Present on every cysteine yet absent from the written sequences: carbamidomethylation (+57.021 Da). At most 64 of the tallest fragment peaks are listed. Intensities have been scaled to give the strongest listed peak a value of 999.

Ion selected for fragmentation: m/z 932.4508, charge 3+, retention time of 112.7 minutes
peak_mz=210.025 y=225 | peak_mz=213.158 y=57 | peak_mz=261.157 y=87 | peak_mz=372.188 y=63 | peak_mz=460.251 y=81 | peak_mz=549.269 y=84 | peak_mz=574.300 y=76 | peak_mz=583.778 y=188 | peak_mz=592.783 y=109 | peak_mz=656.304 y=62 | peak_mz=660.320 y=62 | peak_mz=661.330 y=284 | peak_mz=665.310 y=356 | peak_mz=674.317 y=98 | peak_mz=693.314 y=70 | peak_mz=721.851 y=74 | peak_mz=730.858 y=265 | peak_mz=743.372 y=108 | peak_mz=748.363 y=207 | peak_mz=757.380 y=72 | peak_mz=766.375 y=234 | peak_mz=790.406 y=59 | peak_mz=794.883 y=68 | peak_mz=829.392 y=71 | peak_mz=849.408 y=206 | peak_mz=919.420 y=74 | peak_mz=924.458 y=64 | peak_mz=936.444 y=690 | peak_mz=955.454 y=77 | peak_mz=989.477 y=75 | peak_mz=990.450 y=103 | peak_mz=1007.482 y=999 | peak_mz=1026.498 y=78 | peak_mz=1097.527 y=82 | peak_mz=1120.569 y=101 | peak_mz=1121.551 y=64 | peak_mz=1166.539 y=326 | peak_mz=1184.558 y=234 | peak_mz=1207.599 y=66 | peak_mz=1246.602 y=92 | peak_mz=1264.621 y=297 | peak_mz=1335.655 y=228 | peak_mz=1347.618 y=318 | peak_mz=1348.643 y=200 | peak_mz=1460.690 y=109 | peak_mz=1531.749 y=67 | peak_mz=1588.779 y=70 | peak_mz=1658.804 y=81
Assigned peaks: 261.157 (y2+) | 460.251 (y4+) | 574.300 (y5+) | 661.330 (y6+) | 748.363 (y7+) | 849.408 (y8+) | 936.444 (y9+) | 1007.482 (y10+) | 1120.569 (y11+) | 1207.599 (y12+) | 1264.621 (y13+) | 1335.655 (y14+) | 743.372 (b7+) | 372.188 (b7++) | 955.454 (b9+) | 1026.498 (b10+) | 1097.527 (b11+) | 549.269 (b11++) | 1184.558 (b12+) | 592.783 (b12++) | 1347.618 (b13+) | 674.317 (b13++) | 730.858 (b14++) | 1531.749 (b15+) | 766.375 (b15++) | 1588.779 (b16+) | 794.883 (b16++) | 919.420 (y9-NH3+) | 989.477 (y10-H2O+) | 990.450 (y10-NH3+) | 1246.602 (y13-H2O+) | 1166.539 (b12-H2O+) | 583.778 (b12-H2O++) | 665.310 (b13-H2O++) | 721.851 (b14-H2O++) | 829.392 (b17-H2O++)
Best match: DDVGTRVPDAASYLAGSIASTSSNAQNK (99%)
Chemical formula: C115H187N35O46
Calculated mass: 2794.3369 Da
Error: -2.3 ppm
Share of listed intensity explained: 86%
Backbone bonds with an ion: 18 of 27
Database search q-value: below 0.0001
Precursor neutral mass: 2794.331 Da

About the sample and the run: The protease used was trypsin. The peptides were measured on Q Exactive.